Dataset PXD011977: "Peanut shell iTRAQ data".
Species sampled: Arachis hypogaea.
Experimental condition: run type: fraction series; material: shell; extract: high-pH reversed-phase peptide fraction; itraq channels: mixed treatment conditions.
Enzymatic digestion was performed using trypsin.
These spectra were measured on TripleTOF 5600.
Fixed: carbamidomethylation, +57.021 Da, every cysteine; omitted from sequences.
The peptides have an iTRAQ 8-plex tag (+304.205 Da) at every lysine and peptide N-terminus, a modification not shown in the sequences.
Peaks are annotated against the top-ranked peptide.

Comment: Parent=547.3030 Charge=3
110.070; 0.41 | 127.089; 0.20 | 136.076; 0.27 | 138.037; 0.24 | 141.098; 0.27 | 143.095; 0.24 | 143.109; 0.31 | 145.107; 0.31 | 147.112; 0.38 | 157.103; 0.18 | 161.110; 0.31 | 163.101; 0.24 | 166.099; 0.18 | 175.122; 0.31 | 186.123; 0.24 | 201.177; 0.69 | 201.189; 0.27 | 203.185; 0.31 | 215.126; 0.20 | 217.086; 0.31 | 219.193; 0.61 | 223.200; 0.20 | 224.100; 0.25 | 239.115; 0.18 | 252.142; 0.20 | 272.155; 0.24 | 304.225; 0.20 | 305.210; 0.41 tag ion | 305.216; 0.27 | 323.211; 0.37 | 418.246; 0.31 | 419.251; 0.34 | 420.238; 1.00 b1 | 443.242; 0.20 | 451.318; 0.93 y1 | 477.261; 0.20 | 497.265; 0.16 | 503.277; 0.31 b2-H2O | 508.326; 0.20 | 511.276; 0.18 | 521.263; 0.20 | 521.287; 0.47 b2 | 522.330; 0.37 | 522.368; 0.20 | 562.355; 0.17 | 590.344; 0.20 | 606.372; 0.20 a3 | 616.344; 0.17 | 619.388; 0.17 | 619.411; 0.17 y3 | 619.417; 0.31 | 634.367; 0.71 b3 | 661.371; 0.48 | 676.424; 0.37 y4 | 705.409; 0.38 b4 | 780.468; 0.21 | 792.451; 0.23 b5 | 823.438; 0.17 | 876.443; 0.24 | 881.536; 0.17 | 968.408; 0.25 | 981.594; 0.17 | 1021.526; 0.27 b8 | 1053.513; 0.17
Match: DTIASGDGPAK 0.99
Mods: only the fixed ones; Chemical formula: C56[13C]14H118N18[15N]2O24; Calculated mass: 1638.9038 Da; Share of listed intensity explained: 29%; Residues whose order the peaks leave open: G6-D7, P9-A10